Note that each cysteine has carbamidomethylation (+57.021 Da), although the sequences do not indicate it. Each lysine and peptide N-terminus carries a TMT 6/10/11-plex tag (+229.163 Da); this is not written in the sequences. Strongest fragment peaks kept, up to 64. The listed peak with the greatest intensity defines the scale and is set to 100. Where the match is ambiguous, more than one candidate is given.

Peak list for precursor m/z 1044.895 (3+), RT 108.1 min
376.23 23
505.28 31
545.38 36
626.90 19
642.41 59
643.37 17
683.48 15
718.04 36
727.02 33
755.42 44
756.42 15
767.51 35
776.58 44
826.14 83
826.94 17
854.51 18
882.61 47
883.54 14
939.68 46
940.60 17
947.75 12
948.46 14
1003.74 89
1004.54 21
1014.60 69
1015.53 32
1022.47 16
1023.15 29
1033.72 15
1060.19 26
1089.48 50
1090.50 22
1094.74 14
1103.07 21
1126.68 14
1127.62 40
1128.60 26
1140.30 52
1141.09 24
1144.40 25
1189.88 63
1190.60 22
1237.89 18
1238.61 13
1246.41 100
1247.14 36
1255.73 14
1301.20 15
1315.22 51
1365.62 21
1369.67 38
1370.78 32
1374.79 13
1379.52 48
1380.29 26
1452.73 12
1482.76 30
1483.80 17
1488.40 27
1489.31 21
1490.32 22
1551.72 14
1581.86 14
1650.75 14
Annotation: 376.23 = y1 | 505.28 = y2 | 545.38 = b7²⁺ | 626.90 = b8²⁺ | 642.41 = y3 | 643.37 = y3 iso1 | 683.48 = b9²⁺ | 727.02 = b10²⁺ | 755.42 = y4 | 756.42 = y4 iso1 | 767.51 = b11-H2O²⁺ | 776.58 = b11²⁺ | 826.14 = b12²⁺ | 854.51 = y5 | 882.61 = b13²⁺ | 939.68 = b14²⁺ | 1003.74 = b15²⁺ | 1014.60 = y6 | 1015.53 = y6 iso1 | 1022.47 = y15²⁺ | 1060.19 = b16²⁺ | 1089.48 = b7 | 1090.50 = b7 iso1 | 1127.62 = y7 | 1128.60 = y7 iso1 | 1140.30 = b17²⁺ | 1144.40 = y17²⁺ | 1189.88 = b18²⁺ | 1238.61 = y8-NH3 | 1246.41 = b19²⁺ | 1255.73 = y8 | 1365.62 = b9 | 1369.67 = y9 | 1370.78 = y9 iso1 | 1379.52 = b21²⁺ | 1452.73 = b10 | 1482.76 = y10 | 1483.80 = y10 iso1 | 1551.72 = b11 | 1581.86 = y11 | 1650.75 = b12
Suggested sequence: RMPCAEDYLSVVLNQLCVLHEK [0.99]
Mods: only the fixed ones
Formula: C131[13C]8H228N34[15N]2O39S3
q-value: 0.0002
From protein: Albumin (ALB, P02768)
Protein's organism: Homo sapiens
Precursor neutral mass: 3131.663 Da
Order taken from the database: R1-A5, E6-D7

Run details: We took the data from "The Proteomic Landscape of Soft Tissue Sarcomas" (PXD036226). Species: Homo sapiens. Proteomic profiling of formalin-fixed paraffin-embedded tumour specimens from 321 soft tissue sarcoma patients across 11 histological subtypes, to find molecular subgroups and prognostic signatures. Samples were multiplexed with TMT 11-plex alongside a pooled reference channel and fractionated, so each run holds a mix of patients. Sample details: material: formalin-fixed paraffin-embedded tumour tissue; clinical group: soft tissue sarcoma; mixed: 10 sarcoma patient samples plus pooled reference; fraction: high-pH fraction 05. The protease here was trypsin. Instrument: Orbitrap Fusion Lumos (fragmentation by CID). MS2 resolution: low (0.5 m/z tolerance).